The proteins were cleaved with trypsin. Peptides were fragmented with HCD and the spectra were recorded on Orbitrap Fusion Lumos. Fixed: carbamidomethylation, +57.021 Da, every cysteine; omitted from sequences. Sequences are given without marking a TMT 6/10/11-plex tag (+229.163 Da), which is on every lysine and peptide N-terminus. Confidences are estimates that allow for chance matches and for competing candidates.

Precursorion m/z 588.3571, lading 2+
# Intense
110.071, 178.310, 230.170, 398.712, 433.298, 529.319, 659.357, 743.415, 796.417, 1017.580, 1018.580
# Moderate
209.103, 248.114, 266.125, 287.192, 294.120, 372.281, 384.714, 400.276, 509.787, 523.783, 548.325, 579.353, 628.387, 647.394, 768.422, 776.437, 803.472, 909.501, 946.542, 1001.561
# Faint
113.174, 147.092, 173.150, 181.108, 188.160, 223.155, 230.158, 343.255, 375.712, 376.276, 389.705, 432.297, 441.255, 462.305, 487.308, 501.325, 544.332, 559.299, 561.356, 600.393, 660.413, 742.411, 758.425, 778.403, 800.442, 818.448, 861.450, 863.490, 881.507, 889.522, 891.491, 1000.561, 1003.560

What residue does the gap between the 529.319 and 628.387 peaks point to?
The separation is 99.068, consistent with valine (V) at residue mass 99.068.

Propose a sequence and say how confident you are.
1. GIEVDGK, probability 99%

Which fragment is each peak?
mz,ion
376.276,y1
433.298,y2
548.325,y3
647.394,y4
776.437,y5
889.522,y6
287.192,b1
400.276,b2
529.319,b3
628.387,b4
743.415,b5
800.442,b6
758.425,y5-H2O
372.281,a2
501.325,a3
600.393,a4
579.353,prec-H2O^2
230.170,whole tag

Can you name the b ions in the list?
b1, b2, b3, b4, b5 and b6.